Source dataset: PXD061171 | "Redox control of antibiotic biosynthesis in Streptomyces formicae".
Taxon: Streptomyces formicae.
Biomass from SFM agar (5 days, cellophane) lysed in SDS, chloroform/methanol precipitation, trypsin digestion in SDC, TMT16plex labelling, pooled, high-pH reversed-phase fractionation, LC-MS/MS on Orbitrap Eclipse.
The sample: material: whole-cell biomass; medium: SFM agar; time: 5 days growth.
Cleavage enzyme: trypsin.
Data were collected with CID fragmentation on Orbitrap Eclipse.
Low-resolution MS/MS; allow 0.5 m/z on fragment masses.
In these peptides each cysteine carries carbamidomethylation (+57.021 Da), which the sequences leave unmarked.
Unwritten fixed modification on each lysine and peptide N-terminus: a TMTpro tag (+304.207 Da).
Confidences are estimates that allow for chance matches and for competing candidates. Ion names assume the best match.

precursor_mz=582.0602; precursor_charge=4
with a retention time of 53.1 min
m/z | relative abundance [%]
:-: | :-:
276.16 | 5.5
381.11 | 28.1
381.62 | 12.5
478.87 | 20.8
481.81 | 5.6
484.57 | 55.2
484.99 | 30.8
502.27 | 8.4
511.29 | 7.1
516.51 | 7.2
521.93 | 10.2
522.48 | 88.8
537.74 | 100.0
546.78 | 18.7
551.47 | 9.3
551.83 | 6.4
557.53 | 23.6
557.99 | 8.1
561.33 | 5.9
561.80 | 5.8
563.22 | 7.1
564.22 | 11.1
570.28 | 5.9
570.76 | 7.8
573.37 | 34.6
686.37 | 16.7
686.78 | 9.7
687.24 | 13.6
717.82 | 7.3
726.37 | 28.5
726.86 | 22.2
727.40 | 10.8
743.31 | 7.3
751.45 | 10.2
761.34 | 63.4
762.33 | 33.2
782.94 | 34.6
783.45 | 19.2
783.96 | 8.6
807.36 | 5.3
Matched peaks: y2 276.16, y7 2+ 381.11, y5 563.22, y13 3+ 570.28, b8 2+ 726.37, y7-H2O 743.31, y7 761.34, y7 13C 762.33, b9 2+ 782.94
First choice: VVDDNDGKLPTGDDTR
Conf.: 0.90
PTMs: only the fixed ones; Chemical formula: C85[13C]14H163N23[15N]4O36; Monoisotopic mass: 2324.2105 Da; Mass error: +0.5 ppm; Bonds covered: 5 of 15; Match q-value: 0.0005; Source protein: Branched-chain amino acid ABC transporter, amino acid-binding protein (KY5_1964, A0A291Q5U5); Organism: Streptomyces formicae; Observed mass: 2324.212 Da; Residues the ladder does not order: V1-D3, D4-K8, P10-T11, G12-D14, T15-R16